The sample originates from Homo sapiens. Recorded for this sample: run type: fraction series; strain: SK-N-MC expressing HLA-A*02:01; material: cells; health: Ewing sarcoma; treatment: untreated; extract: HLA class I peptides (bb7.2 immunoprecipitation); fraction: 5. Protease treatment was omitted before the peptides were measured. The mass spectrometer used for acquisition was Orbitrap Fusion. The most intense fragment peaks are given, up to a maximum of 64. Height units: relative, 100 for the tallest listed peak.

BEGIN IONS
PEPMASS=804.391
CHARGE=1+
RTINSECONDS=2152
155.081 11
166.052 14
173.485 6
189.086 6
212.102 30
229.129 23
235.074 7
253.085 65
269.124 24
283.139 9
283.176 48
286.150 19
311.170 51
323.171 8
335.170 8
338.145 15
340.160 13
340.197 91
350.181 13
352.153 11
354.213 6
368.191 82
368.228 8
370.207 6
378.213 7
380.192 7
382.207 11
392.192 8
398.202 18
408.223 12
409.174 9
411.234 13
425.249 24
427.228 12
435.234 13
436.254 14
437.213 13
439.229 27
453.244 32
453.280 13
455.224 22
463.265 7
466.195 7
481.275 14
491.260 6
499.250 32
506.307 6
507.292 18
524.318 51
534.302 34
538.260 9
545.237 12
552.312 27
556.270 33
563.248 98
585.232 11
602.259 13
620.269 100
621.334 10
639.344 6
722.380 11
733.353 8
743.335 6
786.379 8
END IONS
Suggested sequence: ALGPGGVSM[Oxidation]
Est. probability: 0.99
Mods: oxidation on M9 | Calculated mass: 803.3847 Da | Bond coverage: 8 of 8 | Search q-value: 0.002 | Organism: Homo sapiens
What each peak is:
* 166.052 = y1+ +M[Oxidation]
* 253.085 = y2+ +S
* 352.153 = y3+ +V
* 409.174 = y4+ +G
* 466.195 = y5+ +G
* 563.248 = y6+ +P
* 620.269 = y7+ +G
* 733.353 = y8+ +L
* 453.244 = b6+
* 552.312 = b7+ +V
* 639.344 = b8+ +S
* 189.086 = y2-CH4SO+
* 235.074 = y2-H2O+
* 499.250 = y6-CH4SO+
* 545.237 = y6-H2O+
* 556.270 = y7-CH4SO+
* 602.259 = y7-H2O+
* 378.213 = b5-H2O+
* 435.234 = b6-H2O+
* 534.302 = b7-H2O+
* 621.334 = b8-H2O+
* 425.249 = a6+
* 524.318 = a7+
* 786.379 = precursor-H2O+
* 212.102 = GPG internal
* 269.124 = GPGG internal
* 311.170 = PGGV internal
* 398.202 = PGGVS internal